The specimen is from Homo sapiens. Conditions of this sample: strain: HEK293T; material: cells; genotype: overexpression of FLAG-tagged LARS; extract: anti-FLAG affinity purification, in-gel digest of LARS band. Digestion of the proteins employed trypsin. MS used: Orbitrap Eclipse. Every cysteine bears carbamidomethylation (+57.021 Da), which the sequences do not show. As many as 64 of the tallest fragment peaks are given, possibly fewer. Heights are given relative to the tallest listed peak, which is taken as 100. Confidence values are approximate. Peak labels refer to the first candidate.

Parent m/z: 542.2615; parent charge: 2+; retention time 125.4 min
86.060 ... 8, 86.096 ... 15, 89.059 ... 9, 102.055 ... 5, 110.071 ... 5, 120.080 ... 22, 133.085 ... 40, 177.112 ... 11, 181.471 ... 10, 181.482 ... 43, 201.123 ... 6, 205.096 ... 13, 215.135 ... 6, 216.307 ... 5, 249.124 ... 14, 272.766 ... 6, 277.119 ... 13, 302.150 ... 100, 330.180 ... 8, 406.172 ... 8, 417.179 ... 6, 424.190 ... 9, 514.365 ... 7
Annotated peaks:
m/z 102.055: a1
m/z 120.080: immonium F
m/z 201.123: VT internal
m/z 205.096: y1
m/z 249.124: a2
m/z 277.119: b2
m/z 302.150: y2
m/z 406.172: b3-H2O
m/z 424.190: b3
Best candidate: EFFVTSAPW, probability 0.98
Molecular formula: C54H70N10O14
Theoretical neutral mass: 1082.5073 Da
Mass error: +1.1 ppm
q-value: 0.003
Source protein: C-terminal-binding protein 2 (CTBP2, P56545)
Protein positions: 360-368
Taxon: Homo sapiens
Measured neutral mass: 1082.508 Da
Cleavage: one end was not made by the enzyme
Stretches of unproven order: E1-F2, V4-A7